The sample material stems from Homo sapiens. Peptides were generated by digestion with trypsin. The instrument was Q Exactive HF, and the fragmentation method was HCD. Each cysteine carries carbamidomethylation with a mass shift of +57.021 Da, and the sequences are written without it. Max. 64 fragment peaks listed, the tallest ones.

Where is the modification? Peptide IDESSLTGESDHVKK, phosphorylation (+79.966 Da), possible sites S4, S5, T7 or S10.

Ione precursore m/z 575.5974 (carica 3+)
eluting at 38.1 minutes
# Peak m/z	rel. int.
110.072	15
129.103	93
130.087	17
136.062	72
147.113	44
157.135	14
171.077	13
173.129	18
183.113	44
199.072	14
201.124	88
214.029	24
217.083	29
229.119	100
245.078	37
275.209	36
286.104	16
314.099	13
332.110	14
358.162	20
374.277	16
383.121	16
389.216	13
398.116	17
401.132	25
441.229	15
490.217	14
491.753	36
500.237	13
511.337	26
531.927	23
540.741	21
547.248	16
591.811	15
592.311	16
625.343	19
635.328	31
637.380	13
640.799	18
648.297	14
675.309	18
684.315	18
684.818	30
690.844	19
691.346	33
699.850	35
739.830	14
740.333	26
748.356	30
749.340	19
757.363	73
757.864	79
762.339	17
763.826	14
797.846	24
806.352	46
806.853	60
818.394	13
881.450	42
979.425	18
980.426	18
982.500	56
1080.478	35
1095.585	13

Checked against y8^2 at 490.217 and y8 at 979.425: S10 fits, no fit for T7. Modification at S10 explains y9^2 at 540.741, y8 at 979.425 and y9 at 1080.478; modification at S5 does not. Localization to S10 is in line with y9^2 at 540.741, y11^2 at 640.799 and y9 at 1080.478; localization to S4 is not. The modification is on S10: IDESSLTGES(+79.97)DHVKK.

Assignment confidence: 99%
Identified fragments:
110.072,immonium H
129.103,y1-18
130.087,y1-17
147.113,y1
199.072,int ES-18
201.124,a2
217.083,int ES
229.119,b2
245.078,int DE
275.209,y2
314.099,int DES-18
332.110,int DES
358.162,b3
374.277,y3
441.229,y8-98^2
490.217,y8^2
491.753,y9-98^2
511.337,y4
540.741,y9^2
591.811,y11-98^2
592.311,y11-98^2 13C
635.328,y12-98^2
640.799,y11^2
675.309,y12-18^2
684.315,y12^2
699.850,y13-98^2
739.830,y13-18^2
757.363,y14-98^2
757.864,y14-98^2 13C
797.846,y14-17^2
806.352,y14^2
806.853,y14^2 13C
881.450,y8-98
979.425,y8
980.426,y8 13C
982.500,y9-98
1080.478,y9
1095.585,y10-98